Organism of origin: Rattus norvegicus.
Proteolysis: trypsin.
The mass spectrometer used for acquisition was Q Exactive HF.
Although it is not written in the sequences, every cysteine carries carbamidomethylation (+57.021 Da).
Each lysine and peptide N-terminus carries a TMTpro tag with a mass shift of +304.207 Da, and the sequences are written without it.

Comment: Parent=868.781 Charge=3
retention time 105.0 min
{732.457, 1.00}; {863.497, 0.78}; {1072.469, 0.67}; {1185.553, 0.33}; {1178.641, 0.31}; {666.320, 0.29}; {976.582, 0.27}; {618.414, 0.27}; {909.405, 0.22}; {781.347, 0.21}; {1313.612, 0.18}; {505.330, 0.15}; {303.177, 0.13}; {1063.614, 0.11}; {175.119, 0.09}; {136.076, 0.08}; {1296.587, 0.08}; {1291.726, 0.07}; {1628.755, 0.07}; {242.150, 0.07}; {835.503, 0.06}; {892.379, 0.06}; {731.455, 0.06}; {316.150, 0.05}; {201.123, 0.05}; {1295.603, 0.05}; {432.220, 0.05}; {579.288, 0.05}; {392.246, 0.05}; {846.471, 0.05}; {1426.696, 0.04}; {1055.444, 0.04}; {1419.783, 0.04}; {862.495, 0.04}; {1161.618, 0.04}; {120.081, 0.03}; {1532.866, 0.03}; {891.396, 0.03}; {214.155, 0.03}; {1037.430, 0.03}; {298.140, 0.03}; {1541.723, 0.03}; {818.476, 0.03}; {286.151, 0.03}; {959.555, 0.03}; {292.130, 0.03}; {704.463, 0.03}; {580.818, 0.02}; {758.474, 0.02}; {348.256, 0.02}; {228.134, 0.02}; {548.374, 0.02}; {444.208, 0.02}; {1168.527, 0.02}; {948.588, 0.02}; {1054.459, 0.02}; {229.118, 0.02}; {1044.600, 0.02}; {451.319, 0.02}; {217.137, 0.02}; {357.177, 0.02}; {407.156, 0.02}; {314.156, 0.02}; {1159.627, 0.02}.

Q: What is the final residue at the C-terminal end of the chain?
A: Residue: arginine (R).

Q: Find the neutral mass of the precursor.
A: Applying (m/z − 1.00728) × 3 yields 2603.321 Da.

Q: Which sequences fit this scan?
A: SLLNMLSDLQIYQDSFEQR
Assignment confidence: confident

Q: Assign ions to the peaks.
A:
ion	m/z
b4	732.457
b5	863.497
y8	1072.469
y9	1185.553
b8	1178.641
y5	666.320
b6	976.582
b3	618.414
y7	909.405
y6	781.347
y10	1313.612
b2	505.330
y2	303.177
b7	1063.614
y1	175.119
imm(Y)	136.076
y10-NH3	1296.587
b9	1291.726
y13	1628.755
internal-LQ	242.150
a5	835.503
y7-NH3	892.379
internal-LSD	316.150
internal-LS	201.123
y10-H2O	1295.603
y3	432.220
y4	579.288
b1	392.246
b5-NH3	846.471
y11	1426.696
y8-NH3	1055.444
b10	1419.783
b8-NH3	1161.618
imm(F)	120.081
b11	1532.866
y7-H2O	891.396
internal-LQ-CO	214.155
internal-LSD-H2O	298.140
y12	1541.723
y2-NH3	286.151
b6-NH3	959.555
internal-YQ	292.130
a4	704.463
internal-LN	228.134
internal-SDLQ	444.208
y9-NH3	1168.527
a6	948.588
y8-H2O	1054.459
internal-DL	229.118
internal-DLQ	357.177
internal-YQD	407.156

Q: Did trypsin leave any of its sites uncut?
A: None present.

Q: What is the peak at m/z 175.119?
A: m/z 175.119: y1, the last residue (R), charge 1+.

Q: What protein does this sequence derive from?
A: Cullin-4B (Cul4b, A6JMK5), residues 428 to 446.

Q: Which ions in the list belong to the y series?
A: y1, y2, y3, y4, y5, y6, y7, y8, y9, y10, y11, y12 and y13.